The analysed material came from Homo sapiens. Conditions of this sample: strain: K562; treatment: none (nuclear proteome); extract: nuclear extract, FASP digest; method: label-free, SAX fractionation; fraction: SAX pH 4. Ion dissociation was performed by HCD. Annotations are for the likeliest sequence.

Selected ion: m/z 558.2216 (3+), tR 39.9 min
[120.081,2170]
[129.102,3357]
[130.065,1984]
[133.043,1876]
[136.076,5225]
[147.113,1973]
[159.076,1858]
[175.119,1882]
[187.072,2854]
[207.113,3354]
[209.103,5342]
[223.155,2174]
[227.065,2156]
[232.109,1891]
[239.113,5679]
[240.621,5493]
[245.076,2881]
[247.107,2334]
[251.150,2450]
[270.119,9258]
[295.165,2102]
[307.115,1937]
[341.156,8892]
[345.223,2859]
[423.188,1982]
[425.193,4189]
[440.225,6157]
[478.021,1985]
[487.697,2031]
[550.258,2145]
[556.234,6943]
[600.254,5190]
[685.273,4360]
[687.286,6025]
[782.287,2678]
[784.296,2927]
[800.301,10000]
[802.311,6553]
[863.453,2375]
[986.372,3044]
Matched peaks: 270.119 y2+ | 341.156 y3+ | 440.225 y4+ | 600.254 y5+ | 687.286 y6+ | 802.311 y7+ | 239.113 b2+ | 425.193 b3+ | 556.234 b4+ | 685.273 b5+ | 800.301 b6+ | 986.372 b8+ | 784.296 y7-H2O+ | 782.287 b6-H2O+ | 159.076 int. DA-CO | 187.072 int. DA | 209.103 int. AH | 227.065 int. ED-H2O | 245.076 int. ED | 133.043 imm. C(cam)
Assignment: HTWMEDADSC(+57.02)VAHN (prob. 99%)
Elemental formula: C68H97N21O25S2; Precursor mass error: +1.4 ppm; Share of listed intensity explained: 66%; Protein: Pre-mRNA-processing factor 6 (PRPF6, O94906); Location: 541-554; Organism: Homo sapiens; Measured neutral mass: 1671.643 Da